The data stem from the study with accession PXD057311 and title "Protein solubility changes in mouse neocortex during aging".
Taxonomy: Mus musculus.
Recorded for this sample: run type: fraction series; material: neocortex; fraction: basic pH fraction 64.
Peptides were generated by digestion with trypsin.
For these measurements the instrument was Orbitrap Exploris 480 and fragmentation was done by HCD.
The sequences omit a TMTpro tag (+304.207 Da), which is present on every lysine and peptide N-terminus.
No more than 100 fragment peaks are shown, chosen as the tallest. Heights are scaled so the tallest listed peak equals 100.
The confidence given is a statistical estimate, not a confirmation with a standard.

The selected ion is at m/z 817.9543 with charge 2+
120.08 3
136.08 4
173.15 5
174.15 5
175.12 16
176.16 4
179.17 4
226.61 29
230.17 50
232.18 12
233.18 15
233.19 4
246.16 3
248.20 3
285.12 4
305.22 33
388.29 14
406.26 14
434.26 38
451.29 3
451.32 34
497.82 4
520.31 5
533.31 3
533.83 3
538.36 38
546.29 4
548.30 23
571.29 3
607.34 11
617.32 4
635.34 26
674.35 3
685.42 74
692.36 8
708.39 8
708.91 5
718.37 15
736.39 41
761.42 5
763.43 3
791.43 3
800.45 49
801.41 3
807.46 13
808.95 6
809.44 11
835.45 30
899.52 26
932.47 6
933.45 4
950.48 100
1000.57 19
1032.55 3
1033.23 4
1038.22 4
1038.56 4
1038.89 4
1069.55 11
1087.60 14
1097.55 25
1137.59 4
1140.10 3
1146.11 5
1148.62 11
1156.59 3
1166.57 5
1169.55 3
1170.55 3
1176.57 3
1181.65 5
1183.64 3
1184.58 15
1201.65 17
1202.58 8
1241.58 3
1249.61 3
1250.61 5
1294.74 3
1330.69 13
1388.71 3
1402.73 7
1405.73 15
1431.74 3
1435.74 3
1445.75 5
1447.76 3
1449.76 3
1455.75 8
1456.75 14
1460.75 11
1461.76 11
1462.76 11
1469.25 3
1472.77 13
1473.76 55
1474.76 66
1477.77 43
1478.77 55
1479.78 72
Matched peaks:
451.32	y1 +K
538.36	y2 +S
685.42	y3 +F
800.45	y4 +D
899.52	y5 +V
1000.57	y6 +T
1087.60	y7 +S
1201.65	y8 +N
434.26	b1 +E
548.30	b2 +N
635.34	b3 +S
736.39	b4 +T
835.45	b5 +V
950.48	b6 +D
1097.55	b7 +F
1184.58	b8 +S
1183.64	y8-H2O
617.32	b3-H2O
718.37	b4-H2O
932.47	b6-H2O
933.45	b6-NH3
1166.57	b8-H2O
406.26	a1
520.31	a2
607.34	a3
708.39	a4
807.46	a5
1069.55	a7
1156.59	a8
808.95	p-H2O++
809.44	p-NH3++
120.08	immonium F
305.22	tag ion
Assignment: ENSTVDFSK (near certain, 99%)
Calculated monoisotopic mass: 1633.8808 Da | Intensity explained: 50% | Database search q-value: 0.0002 | Order taken from the database: none